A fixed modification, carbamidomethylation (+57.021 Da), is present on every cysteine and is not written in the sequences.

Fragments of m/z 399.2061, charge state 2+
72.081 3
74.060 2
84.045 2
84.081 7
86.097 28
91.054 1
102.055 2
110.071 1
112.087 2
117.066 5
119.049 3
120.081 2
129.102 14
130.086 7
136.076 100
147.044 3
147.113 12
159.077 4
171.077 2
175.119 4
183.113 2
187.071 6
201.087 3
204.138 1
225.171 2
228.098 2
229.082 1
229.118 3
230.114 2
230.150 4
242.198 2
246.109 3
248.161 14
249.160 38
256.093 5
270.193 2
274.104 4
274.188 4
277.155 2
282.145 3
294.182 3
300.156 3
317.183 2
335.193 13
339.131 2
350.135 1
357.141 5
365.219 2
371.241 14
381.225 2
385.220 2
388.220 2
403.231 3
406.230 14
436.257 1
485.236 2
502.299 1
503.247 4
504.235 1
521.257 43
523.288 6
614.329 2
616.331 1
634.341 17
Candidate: YIN[Deamidated]ASTK (almost certain)
Modifications: deamidation on N3
Mass error: +1.2 ppm
Explained intensity: 77%
Bonds covered: 6 of 6
Residues whose order the peaks leave open: none
Fragment matches:
72.081 3 ?
74.060 2 imm. T
84.045 2 ?
84.081 7 imm. K-NH3
86.097 28 imm. L/I
91.054 1 ?
102.055 2 ?
110.071 1 ?
112.087 2 ?
117.066 5 ?
119.049 3 ?
120.081 2 ?
129.102 14 y1-H2O
130.086 7 y1-NH3
136.076 100 imm. Y
147.044 3 ?
147.113 12 y1
159.077 4 internal AS
171.077 2 ?
175.119 4 ?
183.113 2 ?
187.071 6 internal N[Deamidated]A
201.087 3 ?
204.138 1 ?
225.171 2 ?
228.098 2 ?
229.082 1 ?
229.118 3 internal IN[Deamidated]
230.114 2 ?
230.150 4 y2-H2O
242.198 2 ?
246.109 3 ?
248.161 14 y2
249.160 38 a2
256.093 5 internal N[Deamidated]AS-H2O
270.193 2 ?
274.104 4 internal N[Deamidated]AS
274.188 4 ?
277.155 2 b2
282.145 3 ?
294.182 3 ?
300.156 3 internal IN[Deamidated]A
317.183 2 y3-H2O
335.193 13 y3
339.131 2 ?
350.135 1 ?
357.141 5 ?
365.219 2 ?
371.241 14 ?
381.225 2 ?
385.220 2 ?
388.220 2 y4-H2O
403.231 3 ?
406.230 14 y4
436.257 1 ?
485.236 2 ?
502.299 1 ?
503.247 4 y5-H2O
504.235 1 y5-NH3
521.257 43 y5
523.288 6 ?
614.329 2 ?
616.331 1 y6-H2O
634.341 17 y6

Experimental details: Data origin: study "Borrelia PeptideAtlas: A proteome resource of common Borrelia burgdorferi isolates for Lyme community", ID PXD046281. Species of origin: Borreliella burgdorferi. Sample details: run type: fraction series; strain: B31-5A4; extract: total proteome, high pH reversed-phase fractionation; fraction: fraction 4.